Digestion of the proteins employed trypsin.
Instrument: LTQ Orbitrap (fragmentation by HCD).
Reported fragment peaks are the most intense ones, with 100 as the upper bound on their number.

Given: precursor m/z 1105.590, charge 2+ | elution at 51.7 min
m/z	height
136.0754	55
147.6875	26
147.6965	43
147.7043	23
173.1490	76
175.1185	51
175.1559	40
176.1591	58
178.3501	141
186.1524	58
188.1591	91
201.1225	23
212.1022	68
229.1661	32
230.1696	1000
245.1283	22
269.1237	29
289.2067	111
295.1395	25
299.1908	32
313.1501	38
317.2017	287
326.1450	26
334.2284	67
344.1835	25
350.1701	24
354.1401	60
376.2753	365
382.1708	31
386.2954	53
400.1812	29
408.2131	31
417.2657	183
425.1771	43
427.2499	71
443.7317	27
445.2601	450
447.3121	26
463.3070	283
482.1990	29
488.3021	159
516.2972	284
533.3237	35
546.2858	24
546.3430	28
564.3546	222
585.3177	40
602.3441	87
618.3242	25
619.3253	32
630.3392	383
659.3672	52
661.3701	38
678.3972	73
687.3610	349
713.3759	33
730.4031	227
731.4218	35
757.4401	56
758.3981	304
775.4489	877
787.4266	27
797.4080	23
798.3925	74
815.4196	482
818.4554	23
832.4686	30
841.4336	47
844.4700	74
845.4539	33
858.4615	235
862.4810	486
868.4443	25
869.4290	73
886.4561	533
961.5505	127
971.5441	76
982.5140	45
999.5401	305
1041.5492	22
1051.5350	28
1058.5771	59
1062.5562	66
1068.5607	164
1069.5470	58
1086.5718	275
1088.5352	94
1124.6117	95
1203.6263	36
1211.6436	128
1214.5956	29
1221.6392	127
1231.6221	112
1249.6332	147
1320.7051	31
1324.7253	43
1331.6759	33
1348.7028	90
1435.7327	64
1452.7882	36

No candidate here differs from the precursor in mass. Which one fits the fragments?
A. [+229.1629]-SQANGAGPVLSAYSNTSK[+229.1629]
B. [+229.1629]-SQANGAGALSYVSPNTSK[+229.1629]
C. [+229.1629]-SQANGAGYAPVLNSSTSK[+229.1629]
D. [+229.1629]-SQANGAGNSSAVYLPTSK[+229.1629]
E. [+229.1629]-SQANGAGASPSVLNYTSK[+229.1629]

Option B. Matches among the b and y ions: 16 for A, 24 for B, 11 for C, 11 for D and 13 for E.

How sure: confident, 99%
Fragment ions: immonium Y (136.0754) | int LS (201.1225) | int PN (212.1022) | cleaved tag (230.1696) | a1 (289.2067) | int PNT-H2O (295.1395) | int PNT (313.1501) | b1 (317.2017) | int SYV (350.1701) | y1 (376.2753) | int SPNT (400.1812) | a2 (417.2657) | b2-H2O (427.2499) | b2 (445.2601) | y2 (463.3070) | a3 (488.3021) | b3 (516.2972) | y3-H2O (546.3430) | y3 (564.3546) | a4 (602.3441) | b4 (630.3392) | a5 (659.3672) | y4-NH3 (661.3701) | y4 (678.3972) | b5 (687.3610) | a6 (730.4031) | y5-H2O (757.4401) | b6 (758.3981) | y5 (775.4489) | a7 (787.4266) | b7-H2O (797.4080) | b7-NH3 (798.3925) | b7 (815.4196) | y6-H2O (844.4700) | y6-NH3 (845.4539) | a8 (858.4615) | y6 (862.4810) | b8-H2O (868.4443) | b8-NH3 (869.4290) | b8 (886.4561) | y7 (961.5505) | a9 (971.5441) | b9-NH3 (982.5140) | b9 (999.5401) | a10 (1058.5771) | b10-H2O (1068.5607) | b10-NH3 (1069.5470) | b10 (1086.5718) | y8 (1124.6117) | y9 (1211.6436) | a11 (1221.6392) | b11-H2O (1231.6221) | b11 (1249.6332) | a12 (1320.7051) | y10 (1324.7253) | b12-NH3 (1331.6759) | b12 (1348.7028) | b13 (1435.7327) | y12 (1452.7882)